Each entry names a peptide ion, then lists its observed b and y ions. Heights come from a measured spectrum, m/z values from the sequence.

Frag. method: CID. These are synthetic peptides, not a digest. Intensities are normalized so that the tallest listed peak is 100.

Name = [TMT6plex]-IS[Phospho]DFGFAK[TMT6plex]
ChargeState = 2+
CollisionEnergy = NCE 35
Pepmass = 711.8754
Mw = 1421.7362
343.2543: 22 [b1]
376.2757: 39 [y1]
399.7392: 2 [y5++]
447.3128: 17 [y2]
457.2527: 3 [y6++]
510.2526: 8 [b2]
540.7518: 3 [y7++]
594.3813: 16 [y3]
625.2796: 54 [b3]
651.4027: 34 [y4]
772.3480: 14 [b4]
798.4711: 100 [y5]
829.3694: 7 [b5]
913.4981: 35 [y6]
976.4379: 11 [b6]
1047.4750: 9 [b7]
1080.4965: 10 [y7]

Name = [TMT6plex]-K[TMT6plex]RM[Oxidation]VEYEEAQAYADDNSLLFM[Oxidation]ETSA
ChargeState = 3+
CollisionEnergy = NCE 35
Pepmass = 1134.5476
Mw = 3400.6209
554.2126: 4 [y5]
559.8414: 3 [b5++]
587.4281: 1 [b1]
641.3731: 2 [b6++]
701.2811: 6 [y6]
705.8944: 6 [b7++]
770.4157: 13 [b8++]
805.9343: 12 [b9++]
814.3651: 5 [y7]
869.9636: 40 [b10++]
905.4821: 46 [b11++]
927.4492: 2 [y8]
987.0138: 50 [b12++]
1014.4812: 3 [y9]
1022.5323: 32 [b13++]
1080.0458: 60 [b14++]
1137.5593: 14 [b15++]
1194.5807: 14 [b16++]
1238.0968: 17 [b17++]
1243.5511: 2 [y11]
1281.7389: 2 [b6]
1294.6388: 52 [b18++]
1351.1808: 100 [b19++]
1358.5780: 3 [y12]
1410.7815: 6 [b7]
1424.7150: 54 [b20++]
1429.6151: 3 [y13]
1498.2327: 15 [b21++]
1539.8241: 2 [b8]
1562.7540: 8 [b22++]
1592.6785: 4 [y14]
1613.2778: 2 [b23++]
1663.7156: 3 [y15]
1791.7742: 1 [y16]

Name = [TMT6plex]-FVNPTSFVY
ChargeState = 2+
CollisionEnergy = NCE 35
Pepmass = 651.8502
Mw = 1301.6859
281.1496: 29 [y2]
428.2180: 14 [y3]
590.3500: 14 [b3]
875.4824: 43 [b6]
1022.5508: 100 [b7]

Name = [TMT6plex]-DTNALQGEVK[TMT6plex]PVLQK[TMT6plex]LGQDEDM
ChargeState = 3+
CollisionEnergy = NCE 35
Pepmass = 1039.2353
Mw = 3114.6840
345.1971: 10 [b1]
446.2448: 4 [b2]
560.2878: 6 [b3]
631.3249: 12 [b4]
744.4089: 23 [b5]
757.9326: 100 [b10++]
801.4240: 6 [y12++]
806.4590: 4 [b11++]
807.3189: 4 [y7]
855.9932: 15 [b12++]
872.4675: 10 [b6]
912.5352: 15 [b13++]
929.4890: 10 [b7]
976.5645: 10 [b14++]
980.0529: 12 [y13++]
1029.5872: 4 [y14++]
1058.5316: 13 [b8]
1094.1084: 4 [y15++]
1122.6191: 12 [y16++]
1155.1935: 8 [b15++]
1157.6000: 15 [b9]
1164.5768: 13 [y8]
1186.6484: 6 [y17++]
1211.7355: 6 [b16++]
1240.2462: 4 [b17++]
1243.1904: 10 [y18++]
1278.7090: 6 [y19++]
1292.6354: 8 [y9]
1335.7305: 4 [y20++]
1361.7889: 2 [b19++]
1386.2543: 12 [y21++]
1405.7195: 17 [y10]
1514.8579: 6 [b10]
1601.8406: 31 [y12]
1959.0985: 2 [y13]

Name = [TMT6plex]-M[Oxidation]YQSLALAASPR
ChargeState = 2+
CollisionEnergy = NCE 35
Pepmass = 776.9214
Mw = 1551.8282
272.1717: 21 [y2]
343.2032: 13 [y7++]
359.2037: 25 [y3]
377.2056: 48 [b1]
430.2408: 20 [y4]
443.2613: 10 [y9++]
501.2780: 37 [y5]
507.2906: 7 [y10++]
540.2689: 11 [b2]
588.8222: 17 [y11++]
614.3621: 23 [y6]
668.3275: 42 [b3]
685.3992: 36 [y7]
755.3596: 68 [b4]
868.4436: 32 [b5]
885.5153: 46 [y9]
939.4807: 51 [b6]
1013.5738: 61 [y10]
1052.5648: 43 [b7]
1123.6019: 46 [b8]
1176.6372: 100 [y11]
1194.6390: 33 [b9]
1281.6710: 30 [b10]
1378.7238: 10 [b11]

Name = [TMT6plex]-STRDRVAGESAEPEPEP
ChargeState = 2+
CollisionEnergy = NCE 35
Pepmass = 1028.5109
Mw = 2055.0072
342.1660: 2 [y3]
536.8067: 3 [b8++]
568.2613: 5 [y5]
601.3279: 8 [b9++]
644.8440: 4 [b10++]
680.3625: 13 [b11++]
689.3780: 23 [b4]
744.8839: 52 [b12++]
793.4102: 14 [b13++]
845.4791: 1 [b5]
855.3730: 2 [y8]
857.9315: 100 [b14++]
870.4134: 1 [y16++]
906.4579: 3 [b15++]
944.5475: 2 [b6]
970.9792: 94 [b16++]
984.4156: 5 [y9]
1072.6061: 4 [b8]
1201.6487: 5 [b9]
1359.7178: 2 [b11]
1367.6438: 19 [y13]
1482.6707: 4 [y14]
1488.7604: 5 [b12]

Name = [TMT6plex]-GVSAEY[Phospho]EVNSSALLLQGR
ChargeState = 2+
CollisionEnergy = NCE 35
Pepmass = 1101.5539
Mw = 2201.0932
360.1990: 27 [y3]
386.2601: 49 [b2]
472.7798: 4 [y9++]
473.2921: 87 [b3]
529.8013: 1 [y10++]
544.3292: 36 [b4]
586.3671: 75 [y5]
673.3718: 100 [b5]
699.4512: 53 [y6]
765.3716: 3 [y13++]
770.4883: 45 [y7]
857.5203: 44 [y8]
908.9275: 8 [y16++]
916.4015: 26 [b6]
944.5524: 68 [y9]
958.4617: 2 [y17++]
1045.4441: 86 [b7]
1058.5953: 87 [y10]
1144.5125: 76 [b8]
1157.6637: 67 [y11]
1258.5554: 58 [b9]
1286.7063: 40 [y12]
1345.5874: 17 [b10]
1432.6195: 10 [b11]
1503.6566: 12 [b12]
1529.7360: 48 [y13]
1616.7406: 57 [b13]
1658.7786: 16 [y14]
1729.8247: 84 [b14]
1816.8477: 57 [y16]
1842.9088: 30 [b15]
1915.9161: 7 [y17]
1970.9674: 17 [b16]

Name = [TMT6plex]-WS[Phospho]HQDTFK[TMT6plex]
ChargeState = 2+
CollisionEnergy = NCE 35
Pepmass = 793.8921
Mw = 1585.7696
370.2130: 3 [y4++]
376.2757: 43 [y1]
416.2495: 29 [b1]
434.2423: 4 [y5++]
482.1998: 2 [b5++]
502.7718: 3 [y6++]
523.3442: 15 [y2]
532.7236: 4 [b6++]
583.2479: 9 [b2]
586.2709: 2 [y7++]
606.2578: 24 [b7++]
624.3918: 100 [y3]
720.3068: 9 [b3]
739.4188: 25 [y4]
848.3654: 11 [b4]
867.4774: 19 [y5]
963.3923: 47 [b5]
1004.5363: 69 [y6]
1064.4399: 1 [b6]
1171.5347: 7 [y7]
1211.5084: 6 [b7]

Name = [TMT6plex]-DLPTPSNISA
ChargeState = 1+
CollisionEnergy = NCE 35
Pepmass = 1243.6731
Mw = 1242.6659
345.1971: 3 [b1]
458.2812: 30 [b2]
555.3340: 9 [b3]
588.2988: 19 [y6]
656.3817: 72 [b4]
689.3464: 2 [y7]
753.4344: 1 [b5]
786.3992: 33 [y8]
840.4664: 12 [b6]
899.4833: 30 [y9]
954.5094: 76 [b7]
1067.5934: 100 [b8]
1154.6255: 65 [b9]

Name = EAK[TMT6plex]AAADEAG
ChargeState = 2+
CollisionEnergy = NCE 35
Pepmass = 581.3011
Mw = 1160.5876
350.7132: 1 [b5++]
386.2318: 2 [b6++]
391.1460: 2 [y4]
443.7452: 9 [b7++]
462.1831: 3 [y5]
481.2612: 2 [y8++]
508.2665: 50 [b8++]
516.7798: 2 [y9++]
533.2202: 4 [y6]
543.7851: 100 [b9++]
558.3448: 11 [b3]
604.2573: 3 [y7]
629.3820: 4 [b4]
700.4191: 6 [b5]
771.4562: 8 [b6]
886.4832: 4 [b7]